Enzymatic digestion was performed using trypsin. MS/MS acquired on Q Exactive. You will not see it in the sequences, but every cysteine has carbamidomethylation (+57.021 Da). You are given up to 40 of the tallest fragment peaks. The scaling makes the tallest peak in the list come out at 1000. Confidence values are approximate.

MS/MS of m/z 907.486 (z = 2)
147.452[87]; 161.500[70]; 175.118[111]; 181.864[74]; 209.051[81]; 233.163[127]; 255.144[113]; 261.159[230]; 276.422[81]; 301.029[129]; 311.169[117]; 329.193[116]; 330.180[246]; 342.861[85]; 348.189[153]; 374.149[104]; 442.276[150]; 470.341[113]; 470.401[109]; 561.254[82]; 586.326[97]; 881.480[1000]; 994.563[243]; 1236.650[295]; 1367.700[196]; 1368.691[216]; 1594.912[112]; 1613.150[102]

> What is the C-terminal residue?
Arginine, i.e. R.

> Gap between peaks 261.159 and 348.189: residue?
The spacing comes out at 87.030. That corresponds to serine (S), residue mass 87.032.

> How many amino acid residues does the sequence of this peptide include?
16 residues long.

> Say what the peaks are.
y1 175.12
a2 233.16
y2-NH3 255.14
b2 261.16
PVN internal 311.17
y3 329.19
b3-H2O 330.18
b3 348.19
MNQ internal 374.15
y4 442.28
y8 881.48
y9 994.56
y11 1236.65
y12 1367.70

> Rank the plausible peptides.
#1 LFSVMNQLPVNELGPR - 99%